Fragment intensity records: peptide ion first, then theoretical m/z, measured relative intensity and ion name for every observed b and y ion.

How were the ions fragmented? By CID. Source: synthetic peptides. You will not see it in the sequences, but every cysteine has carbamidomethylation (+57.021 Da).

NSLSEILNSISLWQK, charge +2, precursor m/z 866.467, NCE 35
m/z=275.171 abundance=8.96 label=y2
m/z=315.166 abundance=12.49 label=b3
m/z=402.198 abundance=7.88 label=b4
m/z=431.245 abundance=3.95 label=y7(2+)
m/z=461.251 abundance=64.01 label=y3
m/z=488.267 abundance=5.47 label=y8(2+)
m/z=531.241 abundance=7.26 label=b5
m/z=574.335 abundance=33.72 label=y4
m/z=601.351 abundance=6.13 label=y10(2+)
m/z=644.325 abundance=22.47 label=b6
m/z=661.367 abundance=100.00 label=y5
m/z=665.872 abundance=8.36 label=y11(2+)
m/z=709.388 abundance=12.81 label=y12(2+)
m/z=757.409 abundance=31.93 label=b7
m/z=765.930 abundance=16.08 label=y13(2+)
m/z=774.451 abundance=31.01 label=y6
m/z=809.446 abundance=25.63 label=y14(2+)
m/z=861.483 abundance=6.13 label=y7
m/z=871.452 abundance=3.01 label=b8
m/z=958.484 abundance=31.49 label=b9
m/z=975.526 abundance=68.95 label=y8
m/z=1071.568 abundance=35.74 label=b10
m/z=1088.610 abundance=69.48 label=y9
m/z=1158.600 abundance=15.83 label=b11
m/z=1201.694 abundance=28.42 label=y10
m/z=1271.684 abundance=11.70 label=b12
m/z=1330.737 abundance=17.60 label=y11
m/z=1417.769 abundance=20.13 label=y12
m/z=1457.763 abundance=15.59 label=b13
m/z=1530.853 abundance=1.45 label=y13
m/z=1585.822 abundance=14.72 label=b14

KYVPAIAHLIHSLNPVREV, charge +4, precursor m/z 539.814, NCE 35
m/z=196.121 abundance=0.59 label=b3(2+)
m/z=202.119 abundance=0.70 label=y3(2+)
m/z=247.129 abundance=3.91 label=y2
m/z=280.166 abundance=2.56 label=b5(2+)
m/z=292.166 abundance=1.91 label=b2
m/z=294.173 abundance=2.16 label=b8(3+)
m/z=300.179 abundance=22.44 label=y5(2+)
m/z=357.201 abundance=18.73 label=y6(2+)
m/z=369.562 abundance=1.72 label=b10(3+)
m/z=372.226 abundance=3.53 label=b7(2+)
m/z=388.556 abundance=0.67 label=y10(3+)
m/z=391.234 abundance=5.44 label=b3
m/z=403.230 abundance=5.99 label=y3
m/z=413.743 abundance=2.43 label=y7(2+)
m/z=415.249 abundance=16.75 label=b11(3+)
m/z=426.251 abundance=9.09 label=y11(3+)
m/z=440.756 abundance=13.68 label=b8(2+)
m/z=444.259 abundance=28.32 label=b12(3+)
m/z=457.259 abundance=5.84 label=y8(2+)
m/z=471.937 abundance=18.97 label=y12(3+)
m/z=481.954 abundance=28.61 label=b13(3+)
m/z=488.287 abundance=4.97 label=b4
m/z=495.616 abundance=15.89 label=y13(3+)
m/z=497.298 abundance=11.38 label=b9(2+)
m/z=502.298 abundance=13.68 label=y4
m/z=519.968 abundance=100.00 label=b14(3+)
m/z=525.788 abundance=21.19 label=y9(2+)
m/z=533.311 abundance=7.04 label=y14(3+)
m/z=553.840 abundance=3.69 label=b10(2+)
m/z=556.990 abundance=5.05 label=y15(3+)
m/z=559.324 abundance=8.64 label=b5
m/z=582.330 abundance=12.76 label=y10(2+)
m/z=585.342 abundance=4.75 label=b16(3+)
m/z=589.341 abundance=96.92 label=y16(3+)
m/z=599.351 abundance=75.73 label=y5
m/z=622.363 abundance=20.54 label=y17(3+)
m/z=622.369 abundance=20.54 label=b11(2+)
m/z=637.376 abundance=2.94 label=b17(3+)
m/z=638.872 abundance=8.84 label=y11(2+)
m/z=665.885 abundance=27.64 label=b12(2+)
m/z=672.408 abundance=11.78 label=b6
m/z=676.718 abundance=58.84 label=y18(3+)
m/z=680.390 abundance=6.45 label=b18(3+)
m/z=707.402 abundance=20.96 label=y12(2+)
m/z=713.394 abundance=71.19 label=y6
m/z=722.427 abundance=16.35 label=b13(2+)
m/z=742.920 abundance=9.26 label=y13(2+)
m/z=743.445 abundance=17.20 label=b7
m/z=779.449 abundance=17.59 label=b14(2+)
m/z=799.462 abundance=5.52 label=y14(2+)
m/z=826.478 abundance=4.90 label=y7
m/z=834.981 abundance=4.73 label=y15(2+)
m/z=877.509 abundance=1.07 label=b16(2+)
m/z=880.504 abundance=0.77 label=b8
m/z=883.507 abundance=26.00 label=y16(2+)
m/z=913.510 abundance=3.13 label=y8
m/z=993.588 abundance=0.42 label=b9
m/z=1014.573 abundance=0.24 label=y18(2+)
m/z=1050.569 abundance=0.62 label=y9
m/z=1106.672 abundance=0.67 label=b10
m/z=1163.653 abundance=0.90 label=y10

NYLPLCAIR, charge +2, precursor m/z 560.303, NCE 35
m/z=175.119 abundance=1.35 label=y1
m/z=260.139 abundance=0.09 label=y4(2+)
m/z=278.114 abundance=20.69 label=b2
m/z=288.203 abundance=0.95 label=y2
m/z=359.240 abundance=0.84 label=y3
m/z=365.207 abundance=2.18 label=y6(2+)
m/z=391.198 abundance=58.79 label=b3
m/z=421.749 abundance=9.61 label=y7(2+)
m/z=488.250 abundance=0.98 label=b4
m/z=503.281 abundance=2.73 label=y8(2+)
m/z=519.271 abundance=2.60 label=y4
m/z=601.334 abundance=0.94 label=b5
m/z=632.355 abundance=0.85 label=y5
m/z=729.408 abundance=100.00 label=y6
m/z=761.365 abundance=1.05 label=b6
m/z=832.402 abundance=0.87 label=b7
m/z=842.492 abundance=35.96 label=y7
m/z=945.486 abundance=2.11 label=b8
m/z=1005.555 abundance=0.23 label=y8

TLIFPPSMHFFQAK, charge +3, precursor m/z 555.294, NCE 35
m/z=215.139 abundance=17.57 label=b2
m/z=218.150 abundance=0.05 label=y2
m/z=247.142 abundance=0.02 label=y4(2+)
m/z=328.223 abundance=9.69 label=b3
m/z=346.208 abundance=0.04 label=y3
m/z=389.206 abundance=0.18 label=y6(2+)
m/z=454.726 abundance=0.10 label=y7(2+)
m/z=475.292 abundance=4.64 label=b4
m/z=493.277 abundance=0.31 label=y4
m/z=498.242 abundance=0.25 label=y8(2+)
m/z=546.768 abundance=2.18 label=y9(2+)
m/z=572.344 abundance=0.27 label=b5
m/z=586.302 abundance=0.17 label=b10(2+)
m/z=595.295 abundance=67.19 label=y10(2+)
m/z=640.345 abundance=0.29 label=y5
m/z=669.397 abundance=100.00 label=b6
m/z=723.866 abundance=0.50 label=b12(2+)
m/z=756.429 abundance=0.07 label=b7
m/z=759.384 abundance=0.12 label=b13(2+)
m/z=777.404 abundance=0.17 label=y6
m/z=887.470 abundance=0.02 label=b8
m/z=908.445 abundance=0.11 label=y7
m/z=995.477 abundance=0.07 label=y8
m/z=1092.530 abundance=0.76 label=y9
m/z=1189.582 abundance=0.62 label=y10

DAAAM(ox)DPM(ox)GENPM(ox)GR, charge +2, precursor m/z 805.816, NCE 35
m/z=232.140 abundance=2.69 label=y2
m/z=258.108 abundance=4.12 label=b3
m/z=329.146 abundance=6.51 label=b4
m/z=379.176 abundance=1.28 label=y3
m/z=476.181 abundance=73.05 label=b5
m/z=476.229 abundance=73.05 label=y4
m/z=510.716 abundance=5.85 label=y9(2+)
m/z=568.229 abundance=1.43 label=y10(2+)
m/z=590.271 abundance=66.55 label=y5
m/z=591.208 abundance=45.78 label=b6
m/z=641.747 abundance=25.95 label=y11(2+)
m/z=677.265 abundance=62.16 label=y12(2+)
m/z=688.261 abundance=0.91 label=b7
m/z=712.784 abundance=60.55 label=y13(2+)
m/z=719.314 abundance=6.81 label=y6
m/z=748.302 abundance=4.57 label=y14(2+)
m/z=776.336 abundance=21.86 label=y7
m/z=835.296 abundance=12.39 label=b8
m/z=892.318 abundance=4.29 label=b9
m/z=923.371 abundance=2.69 label=y8
m/z=1020.424 abundance=93.31 label=y9
m/z=1021.360 abundance=76.27 label=b10
m/z=1135.403 abundance=100.00 label=b11
m/z=1135.451 abundance=100.00 label=y10
m/z=1232.456 abundance=1.61 label=b12
m/z=1282.486 abundance=14.88 label=y11
m/z=1353.523 abundance=2.82 label=y12
m/z=1379.491 abundance=6.43 label=b13
m/z=1424.560 abundance=0.24 label=y13
m/z=1436.513 abundance=3.52 label=b14

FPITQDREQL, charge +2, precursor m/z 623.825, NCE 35
m/z=245.128 abundance=15.69 label=b2
m/z=260.160 abundance=1.99 label=y2
m/z=358.213 abundance=11.47 label=b3
m/z=389.203 abundance=1.03 label=y3
m/z=429.727 abundance=1.49 label=b7(2+)
m/z=445.222 abundance=2.13 label=y7(2+)
m/z=459.260 abundance=8.01 label=b4
m/z=494.248 abundance=6.08 label=b8(2+)
m/z=501.764 abundance=8.73 label=y8(2+)
m/z=545.304 abundance=17.31 label=y4
m/z=550.291 abundance=100.00 label=y9(2+)
m/z=558.278 abundance=47.49 label=b9(2+)
m/z=587.319 abundance=6.77 label=b5
m/z=660.331 abundance=24.02 label=y5
m/z=702.346 abundance=7.33 label=b6
m/z=788.390 abundance=36.62 label=y6
m/z=858.447 abundance=4.21 label=b7
m/z=889.437 abundance=86.28 label=y7
m/z=987.489 abundance=10.55 label=b8
m/z=1002.521 abundance=41.55 label=y8
m/z=1099.574 abundance=5.01 label=y9
m/z=1115.548 abundance=1.48 label=b9

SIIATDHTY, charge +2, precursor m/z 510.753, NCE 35
m/z=182.081 abundance=10.33 label=y1
m/z=201.123 abundance=42.70 label=b2
m/z=268.111 abundance=0.36 label=y4(2+)
m/z=283.129 abundance=4.41 label=y2
m/z=314.207 abundance=26.05 label=b3
m/z=318.635 abundance=0.21 label=y5(2+)
m/z=354.153 abundance=0.53 label=y6(2+)
m/z=385.245 abundance=15.32 label=b4
m/z=410.695 abundance=42.60 label=y7(2+)
m/z=420.188 abundance=26.88 label=y3
m/z=420.217 abundance=26.88 label=b8(2+)
m/z=467.237 abundance=1.93 label=y8(2+)
m/z=486.292 abundance=6.93 label=b5
m/z=535.215 abundance=12.45 label=y4
m/z=601.319 abundance=1.08 label=b6
m/z=636.262 abundance=33.15 label=y5
m/z=707.299 abundance=55.57 label=y6
m/z=738.378 abundance=4.89 label=b7
m/z=820.384 abundance=100.00 label=y7
m/z=839.426 abundance=16.20 label=b8
m/z=933.468 abundance=0.10 label=y8

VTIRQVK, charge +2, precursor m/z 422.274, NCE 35
m/z=147.113 abundance=24.66 label=y1
m/z=201.123 abundance=18.49 label=b2
m/z=246.181 abundance=6.73 label=y2
m/z=299.687 abundance=4.34 label=b5(2+)
m/z=314.207 abundance=2.55 label=b3
m/z=322.216 abundance=25.10 label=y5(2+)
m/z=349.221 abundance=3.89 label=b6(2+)
m/z=372.740 abundance=61.87 label=y6(2+)
m/z=374.240 abundance=11.65 label=y3
m/z=470.309 abundance=9.50 label=b4
m/z=530.341 abundance=17.98 label=y4
m/z=598.367 abundance=24.76 label=b5
m/z=643.425 abundance=46.44 label=y5
m/z=697.436 abundance=100.00 label=b6
m/z=744.473 abundance=14.90 label=y6

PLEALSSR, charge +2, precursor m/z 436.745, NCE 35
m/z=175.119 abundance=1.48 label=y1
m/z=211.144 abundance=23.91 label=b2
m/z=231.637 abundance=0.04 label=y4(2+)
m/z=262.151 abundance=6.14 label=y2
m/z=267.156 abundance=0.02 label=y5(2+)
m/z=340.187 abundance=16.21 label=b3
m/z=349.183 abundance=18.07 label=y3
m/z=388.219 abundance=1.34 label=y7(2+)
m/z=411.224 abundance=12.07 label=b4
m/z=462.267 abundance=16.55 label=y4
m/z=524.308 abundance=6.81 label=b5
m/z=533.304 abundance=31.69 label=y5
m/z=611.340 abundance=2.82 label=b6
m/z=662.347 abundance=100.00 label=y6
m/z=698.372 abundance=0.53 label=b7
m/z=775.431 abundance=14.23 label=y7

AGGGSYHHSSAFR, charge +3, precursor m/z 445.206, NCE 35
m/z=129.066 abundance=2.43 label=b2
m/z=175.119 abundance=1.12 label=y1
m/z=186.087 abundance=1.62 label=b3
m/z=197.116 abundance=0.15 label=y3(2+)
m/z=243.109 abundance=0.99 label=b4
m/z=284.148 abundance=1.07 label=y5(2+)
m/z=322.187 abundance=0.71 label=y2
m/z=330.141 abundance=1.28 label=b5
m/z=352.677 abundance=4.46 label=y6(2+)
m/z=384.165 abundance=4.03 label=b8(2+)
m/z=393.224 abundance=3.34 label=y3
m/z=427.681 abundance=8.15 label=b9(2+)
m/z=471.197 abundance=1.05 label=b10(2+)
m/z=480.257 abundance=2.63 label=y4
m/z=493.204 abundance=1.05 label=b6
m/z=502.738 abundance=8.62 label=y8(2+)
m/z=506.715 abundance=0.92 label=b11(2+)
m/z=546.255 abundance=10.54 label=y9(2+)
m/z=567.289 abundance=6.86 label=y5
m/z=574.765 abundance=18.16 label=y10(2+)
m/z=580.249 abundance=0.81 label=b12(2+)
m/z=603.276 abundance=100.00 label=y11(2+)
m/z=630.263 abundance=2.18 label=b7
m/z=631.787 abundance=39.16 label=y12(2+)
m/z=704.347 abundance=2.17 label=y6
m/z=767.322 abundance=0.88 label=b8
m/z=841.406 abundance=0.49 label=y7
m/z=854.354 abundance=0.14 label=b9
m/z=941.386 abundance=0.03 label=b10
m/z=1004.470 abundance=0.01 label=y8

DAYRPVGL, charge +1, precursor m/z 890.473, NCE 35
m/z=288.192 abundance=0.22 label=y3
m/z=350.135 abundance=1.16 label=b3
m/z=385.245 abundance=8.25 label=y4
m/z=506.236 abundance=18.71 label=b4
m/z=541.346 abundance=1.59 label=y5
m/z=603.289 abundance=0.33 label=b5
m/z=702.357 abundance=1.46 label=b6
m/z=704.409 abundance=4.14 label=y6
m/z=759.378 abundance=3.96 label=b7
m/z=775.446 abundance=100.00 label=y7

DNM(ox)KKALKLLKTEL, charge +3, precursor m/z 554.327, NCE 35
m/z=230.077 abundance=7.69 label=b2
m/z=253.107 abundance=2.31 label=b4(2+)
m/z=261.145 abundance=5.43 label=y2
m/z=302.189 abundance=1.79 label=y5(2+)
m/z=317.155 abundance=2.84 label=b5(2+)
m/z=362.192 abundance=7.45 label=y3
m/z=377.113 abundance=11.03 label=b3
m/z=409.215 abundance=11.89 label=b7(2+)
m/z=422.779 abundance=43.66 label=y7(2+)
m/z=473.263 abundance=73.78 label=b8(2+)
m/z=479.321 abundance=48.52 label=y8(2+)
m/z=490.287 abundance=36.83 label=y4
m/z=505.208 abundance=51.34 label=b4
m/z=514.839 abundance=19.95 label=y9(2+)
m/z=529.805 abundance=37.22 label=b9(2+)
m/z=578.887 abundance=23.51 label=y10(2+)
m/z=586.347 abundance=40.70 label=b10(2+)
m/z=603.371 abundance=51.78 label=y5
m/z=633.302 abundance=23.31 label=b5
m/z=642.934 abundance=54.03 label=y11(2+)
m/z=650.394 abundance=83.10 label=b11(2+)
m/z=700.918 abundance=29.81 label=b12(2+)
m/z=704.340 abundance=7.77 label=b6
m/z=716.452 abundance=100.00 label=y12(2+)
m/z=716.455 abundance=100.00 label=y6
m/z=765.440 abundance=60.78 label=b13(2+)
m/z=773.473 abundance=9.67 label=y13(2+)
m/z=817.424 abundance=14.29 label=b7
m/z=844.550 abundance=18.01 label=y7
m/z=945.519 abundance=2.14 label=b8
m/z=957.634 abundance=3.77 label=y8
m/z=1028.671 abundance=1.91 label=y9
m/z=1058.603 abundance=1.27 label=b9
m/z=1156.766 abundance=0.49 label=y10
m/z=1171.687 abundance=1.11 label=b10
m/z=1299.782 abundance=0.13 label=b11
m/z=1400.829 abundance=0.07 label=b12

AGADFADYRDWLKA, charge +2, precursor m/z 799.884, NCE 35
m/z=315.130 abundance=5.23 label=b4
m/z=331.234 abundance=3.55 label=y3
m/z=462.198 abundance=7.29 label=b5
m/z=476.256 abundance=4.90 label=y7(2+)
m/z=484.217 abundance=2.23 label=b9(2+)
m/z=517.313 abundance=21.97 label=y4
m/z=533.235 abundance=5.69 label=b6
m/z=541.731 abundance=3.17 label=b10(2+)
m/z=569.288 abundance=3.82 label=y9(2+)
m/z=632.340 abundance=4.32 label=y5
m/z=634.770 abundance=8.84 label=b11(2+)
m/z=642.822 abundance=65.23 label=y10(2+)
m/z=648.262 abundance=22.52 label=b7
m/z=691.312 abundance=14.49 label=b12(2+)
m/z=700.336 abundance=13.56 label=y11(2+)
m/z=735.854 abundance=8.76 label=y12(2+)
m/z=755.360 abundance=31.57 label=b13(2+)
m/z=764.365 abundance=43.48 label=y13(2+)
m/z=788.441 abundance=8.03 label=y6
m/z=811.326 abundance=1.54 label=b8
m/z=951.505 abundance=58.40 label=y7
m/z=967.427 abundance=10.60 label=b9
m/z=1066.532 abundance=19.37 label=y8
m/z=1082.454 abundance=46.63 label=b10
m/z=1137.569 abundance=15.05 label=y9
m/z=1268.533 abundance=24.58 label=b11
m/z=1284.637 abundance=6.90 label=y10
m/z=1381.617 abundance=100.00 label=b12
m/z=1399.664 abundance=1.97 label=y11
m/z=1470.701 abundance=0.39 label=y12
m/z=1509.712 abundance=0.30 label=b13